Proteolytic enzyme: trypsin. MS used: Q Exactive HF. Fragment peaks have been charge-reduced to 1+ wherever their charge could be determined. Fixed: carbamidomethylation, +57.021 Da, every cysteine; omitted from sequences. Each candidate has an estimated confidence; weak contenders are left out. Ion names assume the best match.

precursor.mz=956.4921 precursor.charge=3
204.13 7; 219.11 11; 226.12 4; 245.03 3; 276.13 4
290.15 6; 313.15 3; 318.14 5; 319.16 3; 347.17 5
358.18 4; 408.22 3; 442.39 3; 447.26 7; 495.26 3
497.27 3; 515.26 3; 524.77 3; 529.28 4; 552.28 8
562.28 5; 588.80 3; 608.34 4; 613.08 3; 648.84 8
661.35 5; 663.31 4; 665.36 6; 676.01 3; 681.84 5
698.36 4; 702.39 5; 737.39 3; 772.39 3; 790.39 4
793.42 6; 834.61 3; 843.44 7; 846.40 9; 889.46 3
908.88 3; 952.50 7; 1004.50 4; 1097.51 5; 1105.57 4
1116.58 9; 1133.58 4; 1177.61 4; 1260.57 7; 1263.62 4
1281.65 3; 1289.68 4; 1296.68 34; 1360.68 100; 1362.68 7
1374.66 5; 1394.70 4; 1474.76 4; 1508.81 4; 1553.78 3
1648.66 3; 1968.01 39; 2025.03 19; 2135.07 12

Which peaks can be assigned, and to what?
204.13 -> y_2+ +GK, 319.16 -> y_3+ +D, 447.26 -> y_4+ +K, 562.28 -> y_5+ +D, 661.35 -> y_6+ +V, 790.39 -> y_7+ +E, 889.46 -> y_8+ +V, 1116.58 -> y_10+ +LN, 1263.62 -> y_11+ +M[Oxidation], 1360.68 -> y_12+ +P, 737.39 -> y_13++ +L, 1968.01 -> y_18+, 2025.03 -> y_19+ +G, 1133.58 -> y_21++ +LQ, 219.11 -> b_2+ +AF, 290.15 -> b_3+ +A, 347.17 -> b_4+ +G, 515.26 -> b_6+ +PA, 843.44 -> b_9+ +SLQ, 1394.70 -> b_15+, 772.39 -> y_7-H2O+, 1296.68 -> y_12-CH4SO+, 1004.50 -> y_19-NH3++, 2135.07 -> y_20-H2O+, 226.12 -> int AGP, 276.13 -> int FAG, 313.15 -> int GPAS, 358.18 -> int LPM[Oxidation], 495.26 -> int PPSNV, 497.27 -> int PASLQ, 608.34 -> int PPSNVL

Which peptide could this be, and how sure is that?
  AFAGPASLQGPPSNVLPM[Oxidation]LNVEVDKDGK, 99%

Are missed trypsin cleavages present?
Yes; the enzyme missed 1, after K25.

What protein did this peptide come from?
Putative Rieske 2Fe-2S domain cytochrome b6-f complex iron-sulfur subunit (petC, A0A060HFV1), residues 155 to 182.

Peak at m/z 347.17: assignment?
mz=347.17; ion=b_4+; description=the first 4 residues (AFAG), charge 1+

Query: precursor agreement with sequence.
The deviation from the calculated m/z of 956.4918 is +0.3 ppm.